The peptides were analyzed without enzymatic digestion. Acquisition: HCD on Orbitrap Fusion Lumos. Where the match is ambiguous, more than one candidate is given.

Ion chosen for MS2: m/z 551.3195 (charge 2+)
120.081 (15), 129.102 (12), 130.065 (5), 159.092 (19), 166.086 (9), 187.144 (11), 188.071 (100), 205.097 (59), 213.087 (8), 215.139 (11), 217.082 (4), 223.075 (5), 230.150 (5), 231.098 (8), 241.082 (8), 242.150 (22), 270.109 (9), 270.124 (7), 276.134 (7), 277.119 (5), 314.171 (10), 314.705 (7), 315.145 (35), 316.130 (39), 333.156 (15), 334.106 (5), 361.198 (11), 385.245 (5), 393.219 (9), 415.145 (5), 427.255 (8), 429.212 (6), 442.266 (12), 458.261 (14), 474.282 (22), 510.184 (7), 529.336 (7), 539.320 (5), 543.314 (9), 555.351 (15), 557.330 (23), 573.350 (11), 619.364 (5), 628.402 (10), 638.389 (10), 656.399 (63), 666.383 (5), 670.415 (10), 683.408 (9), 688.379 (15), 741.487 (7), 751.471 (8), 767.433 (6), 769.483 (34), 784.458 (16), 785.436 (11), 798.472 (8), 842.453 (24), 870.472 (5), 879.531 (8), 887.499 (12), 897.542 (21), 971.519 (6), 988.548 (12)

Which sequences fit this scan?
* ITKDVVLQW: 99%

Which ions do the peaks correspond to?
m/z 159.092: Imm-W
m/z 187.144: a(2)
m/z 205.097: y(1)
m/z 215.139: b(2)
m/z 230.150: int(TK)
m/z 242.150: int(LQ)
m/z 314.171: int(DVV)
m/z 315.145: y(2)-18
m/z 316.130: y(2)-17
m/z 333.156: y(2)
m/z 385.245: b(7)(2+)
m/z 427.255: int(DVVL)
m/z 429.212: y(3)-17
m/z 442.266: int(KDVV)
m/z 458.261: b(4)
m/z 529.336: a(5)
m/z 539.320: b(5)-18
m/z 557.330: b(5)
m/z 628.402: a(6)
m/z 638.389: b(6)-18
m/z 656.399: b(6)
m/z 741.487: a(7)
m/z 751.471: b(7)-18
m/z 769.483: b(7)
m/z 870.472: y(7)-17
m/z 879.531: b(8)-18
m/z 887.499: y(7)
m/z 897.542: b(8)
m/z 971.519: y(8)-17
m/z 988.548: y(8)
Probable co-eluting peptide: EEGPDVLRW, 2+, precursor 550.77. Ions: y(2) 361.198, y(3) 474.282, y(4) 573.350, y(5) 688.379, y(6) 785.436, y(7) 842.453